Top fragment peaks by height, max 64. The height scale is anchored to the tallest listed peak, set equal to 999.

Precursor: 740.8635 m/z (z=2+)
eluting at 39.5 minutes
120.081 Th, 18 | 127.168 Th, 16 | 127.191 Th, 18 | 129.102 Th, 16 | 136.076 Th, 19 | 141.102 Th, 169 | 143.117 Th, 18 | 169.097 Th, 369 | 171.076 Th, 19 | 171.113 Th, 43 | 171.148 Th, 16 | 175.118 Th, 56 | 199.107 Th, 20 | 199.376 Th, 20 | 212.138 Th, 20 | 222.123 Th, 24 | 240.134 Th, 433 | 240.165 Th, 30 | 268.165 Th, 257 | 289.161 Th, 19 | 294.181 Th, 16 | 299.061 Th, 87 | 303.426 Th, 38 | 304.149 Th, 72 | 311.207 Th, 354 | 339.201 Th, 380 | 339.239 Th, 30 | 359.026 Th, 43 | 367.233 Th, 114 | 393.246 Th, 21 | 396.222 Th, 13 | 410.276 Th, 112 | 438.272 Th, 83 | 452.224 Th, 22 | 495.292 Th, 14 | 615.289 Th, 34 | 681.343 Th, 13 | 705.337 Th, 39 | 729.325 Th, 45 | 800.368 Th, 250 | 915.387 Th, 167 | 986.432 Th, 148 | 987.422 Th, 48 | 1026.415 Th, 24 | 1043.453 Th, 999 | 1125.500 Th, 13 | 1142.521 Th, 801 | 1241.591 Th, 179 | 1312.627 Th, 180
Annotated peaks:
136.08 → imm Y
141.10 → a2
143.12 → internal AV-CO
169.10 → b2
171.11 → internal AV
175.12 → y1
212.14 → a3
222.12 → b3-H2O
240.13 → b3
268.17 → internal PAV
289.16 → y2
311.21 → a4
339.20 → b4
367.23 → internal PAVV
410.28 → a5
438.27 → b5
452.22 → y3
495.29 → b6
615.29 → y4
705.34 → y13++
729.33 → y5
800.37 → y6
915.39 → y7
986.43 → y8
1043.45 → y9
1125.50 → y10-NH3
1142.52 → y10
1241.59 → y11
1312.63 → y12
Interpretation: APAVVGADANYYNR
Assignment confidence: near certain, 99%
Alternative assignments: none
PTMs: none
Calculated mass: 1479.7106 Da
Error: +1.2 ppm
Cleavages seen: 13 of 13
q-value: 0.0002
Residues whose order the peaks leave open: none

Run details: The digestion used trypsin. Which fragmentation method? HCD.